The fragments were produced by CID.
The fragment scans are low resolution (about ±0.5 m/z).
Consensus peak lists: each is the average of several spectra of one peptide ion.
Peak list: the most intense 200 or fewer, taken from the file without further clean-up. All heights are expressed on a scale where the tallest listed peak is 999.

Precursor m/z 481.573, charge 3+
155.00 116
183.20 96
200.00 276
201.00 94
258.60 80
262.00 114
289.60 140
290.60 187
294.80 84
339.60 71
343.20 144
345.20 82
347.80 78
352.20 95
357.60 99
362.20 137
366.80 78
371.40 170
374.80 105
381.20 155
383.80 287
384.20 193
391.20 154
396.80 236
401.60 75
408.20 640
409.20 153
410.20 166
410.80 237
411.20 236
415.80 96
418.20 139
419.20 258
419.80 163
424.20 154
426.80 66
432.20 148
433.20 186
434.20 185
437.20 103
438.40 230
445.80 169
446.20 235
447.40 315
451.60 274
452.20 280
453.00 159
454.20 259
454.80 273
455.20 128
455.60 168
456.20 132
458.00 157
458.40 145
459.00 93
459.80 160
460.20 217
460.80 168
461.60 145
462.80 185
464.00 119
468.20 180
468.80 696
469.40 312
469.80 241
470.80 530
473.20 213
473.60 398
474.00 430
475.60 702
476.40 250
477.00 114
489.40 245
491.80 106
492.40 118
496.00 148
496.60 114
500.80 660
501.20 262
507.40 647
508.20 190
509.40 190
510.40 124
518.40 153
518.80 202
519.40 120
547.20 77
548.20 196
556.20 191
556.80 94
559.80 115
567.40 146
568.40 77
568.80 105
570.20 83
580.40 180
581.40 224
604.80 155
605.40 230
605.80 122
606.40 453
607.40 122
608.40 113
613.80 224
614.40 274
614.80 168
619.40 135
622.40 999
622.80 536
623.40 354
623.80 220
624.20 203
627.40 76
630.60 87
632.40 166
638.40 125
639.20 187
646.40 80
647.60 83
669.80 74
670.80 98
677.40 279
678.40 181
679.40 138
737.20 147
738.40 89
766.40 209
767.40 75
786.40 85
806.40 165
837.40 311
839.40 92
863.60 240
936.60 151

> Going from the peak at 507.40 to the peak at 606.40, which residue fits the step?
The observed gap, 99.00, agrees with the residue mass of valine (V), 99.07.

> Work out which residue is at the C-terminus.
Lysine, written K.

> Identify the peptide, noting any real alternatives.
AKNEHGEAVVTC[+57.0215]K [99%]

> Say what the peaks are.
383.80 = b7²⁺ | 391.20 = y3-NH3 | 408.20 = y3 | 409.20 = y3 13C | 419.20 = b8²⁺ | 432.20 = y8²⁺ | 468.80 = b9²⁺ | 475.60 = parent-H2O³⁺ | 500.80 = y9²⁺ | 507.40 = y4 | 508.20 = y4 13C | 518.40 = b10²⁺ | 568.80 = b11²⁺ | 580.40 = b5 | 606.40 = y5 | 607.40 = y5 13C | 622.40 = y11²⁺ | 677.40 = y6 | 766.40 = b7 | 767.40 = b7 13C | 806.40 = y7 | 837.40 = b8